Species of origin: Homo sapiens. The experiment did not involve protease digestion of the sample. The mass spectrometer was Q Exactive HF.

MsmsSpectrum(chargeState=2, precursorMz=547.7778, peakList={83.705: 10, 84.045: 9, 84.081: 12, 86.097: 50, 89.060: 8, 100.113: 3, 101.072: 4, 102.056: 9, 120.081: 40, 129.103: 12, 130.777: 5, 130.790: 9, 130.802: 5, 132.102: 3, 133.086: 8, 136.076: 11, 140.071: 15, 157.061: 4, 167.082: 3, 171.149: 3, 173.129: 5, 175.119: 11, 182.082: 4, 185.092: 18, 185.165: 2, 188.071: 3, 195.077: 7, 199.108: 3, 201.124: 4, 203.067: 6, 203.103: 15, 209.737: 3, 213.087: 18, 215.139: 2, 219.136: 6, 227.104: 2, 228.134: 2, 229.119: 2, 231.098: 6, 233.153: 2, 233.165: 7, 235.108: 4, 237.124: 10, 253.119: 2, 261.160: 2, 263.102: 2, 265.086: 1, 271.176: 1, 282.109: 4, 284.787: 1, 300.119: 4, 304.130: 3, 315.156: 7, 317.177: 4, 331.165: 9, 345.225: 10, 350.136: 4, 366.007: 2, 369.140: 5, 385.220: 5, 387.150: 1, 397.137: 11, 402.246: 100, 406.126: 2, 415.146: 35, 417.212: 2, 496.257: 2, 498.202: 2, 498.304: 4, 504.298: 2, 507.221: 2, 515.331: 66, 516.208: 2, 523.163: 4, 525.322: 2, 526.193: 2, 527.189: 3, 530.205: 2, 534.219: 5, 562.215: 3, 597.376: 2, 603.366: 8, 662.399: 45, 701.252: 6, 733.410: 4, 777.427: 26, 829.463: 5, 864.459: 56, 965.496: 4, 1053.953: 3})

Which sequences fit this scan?
ETSDFLGGLR 99%

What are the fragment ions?
84.045 (imm. E-H2O), 86.097 (imm. L/I), 102.056 (a1), 120.081 (imm. F), 175.119 (y1), 203.067 (int(SD)), 203.103 (a2), 213.087 (b2-H2O), 228.134 (int(LGG)), 231.098 (b2), 233.165 (int(FL-CO)), 235.108 (int(DF-CO)), 261.160 (int(FL)), 263.102 (int(DF)), 271.176 (y2-NH3), 300.119 (b3-H2O), 345.225 (y3), 350.136 (int(SDF)), 385.220 (y4-NH3), 402.246 (y4), 415.146 (b4-H2O), 498.304 (y5-NH3), 515.331 (y5), 562.215 (b5-H2O), 662.399 (y6), 777.427 (y7), 864.459 (y8)

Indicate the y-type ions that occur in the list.
y1, y3, y4, y5, y6, y7 and y8.

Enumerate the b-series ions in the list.
b2.

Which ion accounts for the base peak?
m/z 402.246: y4, the last 4 residues (GGLR), charge 1+.